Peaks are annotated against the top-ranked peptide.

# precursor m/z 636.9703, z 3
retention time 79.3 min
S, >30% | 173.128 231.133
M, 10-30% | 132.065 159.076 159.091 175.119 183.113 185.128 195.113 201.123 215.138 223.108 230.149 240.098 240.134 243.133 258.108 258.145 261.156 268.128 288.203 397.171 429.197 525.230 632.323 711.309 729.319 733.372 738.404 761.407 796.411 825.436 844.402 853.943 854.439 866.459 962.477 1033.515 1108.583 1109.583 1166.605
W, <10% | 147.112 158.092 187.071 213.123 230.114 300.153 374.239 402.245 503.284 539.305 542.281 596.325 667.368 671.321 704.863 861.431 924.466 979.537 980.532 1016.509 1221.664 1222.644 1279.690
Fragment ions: 733.372 (y6), 268.128 (b2-H2O), 397.171 (b3-H2O), 159.091 (imm W), 711.309 (b5-H2O), 962.477 (y8), 1033.515 (y9), 729.319 (b5), 525.230 (b4-H2O), 159.076 (a1), 261.156 (y2), 258.145 (a2), 844.402 (y7-NH3), 632.323 (y5), 861.431 (y7), 503.284 (y4), 374.239 (y3), 147.112 (y1)
Call: E(+57.02)VEQWFATQTEELNK (uncertain, 50%) / (+57.02)-EVEQWFATQTEELNK (outside chance, 35%)
Precursor neutral mass: 1907.889 Da

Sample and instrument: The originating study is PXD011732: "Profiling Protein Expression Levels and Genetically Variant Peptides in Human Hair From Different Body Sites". Source organism: Homo sapiens. Proteolysis was carried out with trypsin. Measured on Q Exactive (HCD).